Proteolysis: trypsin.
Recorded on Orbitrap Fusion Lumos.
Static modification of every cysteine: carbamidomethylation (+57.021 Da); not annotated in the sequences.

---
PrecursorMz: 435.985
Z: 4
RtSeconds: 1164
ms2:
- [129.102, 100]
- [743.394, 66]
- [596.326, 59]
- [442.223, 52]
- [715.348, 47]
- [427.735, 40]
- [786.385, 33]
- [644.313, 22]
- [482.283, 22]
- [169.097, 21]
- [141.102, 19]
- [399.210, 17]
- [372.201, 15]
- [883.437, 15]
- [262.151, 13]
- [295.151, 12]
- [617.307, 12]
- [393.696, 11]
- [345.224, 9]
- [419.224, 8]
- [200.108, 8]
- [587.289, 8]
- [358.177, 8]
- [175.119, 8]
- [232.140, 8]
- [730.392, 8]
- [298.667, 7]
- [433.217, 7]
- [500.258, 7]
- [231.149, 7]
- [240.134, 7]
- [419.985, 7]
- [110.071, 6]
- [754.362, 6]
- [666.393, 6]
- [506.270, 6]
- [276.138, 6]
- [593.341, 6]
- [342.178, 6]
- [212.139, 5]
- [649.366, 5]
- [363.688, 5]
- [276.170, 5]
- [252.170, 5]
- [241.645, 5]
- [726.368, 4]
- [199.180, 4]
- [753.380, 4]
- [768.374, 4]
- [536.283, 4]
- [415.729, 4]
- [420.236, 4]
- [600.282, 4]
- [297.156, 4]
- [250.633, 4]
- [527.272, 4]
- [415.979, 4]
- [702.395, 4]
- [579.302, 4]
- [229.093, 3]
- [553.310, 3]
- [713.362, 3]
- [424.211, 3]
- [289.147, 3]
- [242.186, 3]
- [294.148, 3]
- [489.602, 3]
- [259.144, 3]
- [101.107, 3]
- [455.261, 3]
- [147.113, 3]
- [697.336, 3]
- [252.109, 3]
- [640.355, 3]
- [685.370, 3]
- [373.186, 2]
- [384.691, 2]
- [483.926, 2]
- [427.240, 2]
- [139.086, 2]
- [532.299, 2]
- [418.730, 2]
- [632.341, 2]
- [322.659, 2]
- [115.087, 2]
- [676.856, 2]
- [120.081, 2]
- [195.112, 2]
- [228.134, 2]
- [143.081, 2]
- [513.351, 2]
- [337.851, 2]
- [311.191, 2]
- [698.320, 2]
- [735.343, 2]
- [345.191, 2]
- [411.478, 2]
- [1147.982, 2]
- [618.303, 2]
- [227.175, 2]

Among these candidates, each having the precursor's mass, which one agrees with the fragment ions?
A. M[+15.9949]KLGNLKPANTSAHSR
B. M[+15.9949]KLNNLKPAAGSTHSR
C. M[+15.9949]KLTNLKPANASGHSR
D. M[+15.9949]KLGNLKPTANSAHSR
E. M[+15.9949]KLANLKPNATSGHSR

M[+15.9949]KLNNLKPAAGSTHSR, labeled B. Matching b and y ions: 7 for A, 24 for B, 8 for C, 7 for D and 11 for E.

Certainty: 0.99
Fragment assignments: imm(K) (101.107); imm(H) (110.071); y1 (175.119); b3++ (195.112); y3++ (200.108); b2-CH4SO (212.139); PAA internal (240.134); y4++ (250.633); y2 (262.151); b2 (276.138); y5++ (294.148); y9+++ (295.151); PAAG internal (297.156); y6++ (322.659); y10+++ (337.851); LNN internal (342.178); y7++ (358.177); y8-H2O++ (384.691); y8++ (393.696); y3 (399.210); precursor-CH4SO++++ (419.985); precursor-CH4SO++++ isotope (420.236); y9-H2O++ (433.217); y9++ (442.223); LNNL internal (455.261); y4 (500.258); y10++ (506.270); b5-CH4SO (553.310); y5 (587.289); b5-NH3 (600.282); b5 (617.307); y6 (644.313); b6-CH4SO (666.393); y13++ (676.856); y7-H2O (697.336); y7-NH3 (698.320); a6 (702.395); b6-NH3 (713.362); y7 (715.348); b6 (730.392); y8-H2O (768.374); y8 (786.385); y9 (883.437)
Probable second peptide in the scan: KFNHLGR, 2+, precursor 436.25. Ions: y2 (232.140); b2 (276.170); y3 (345.224); y4 (482.283); b4 (527.272); y5 (596.326); b5 (640.355); y6 (743.394)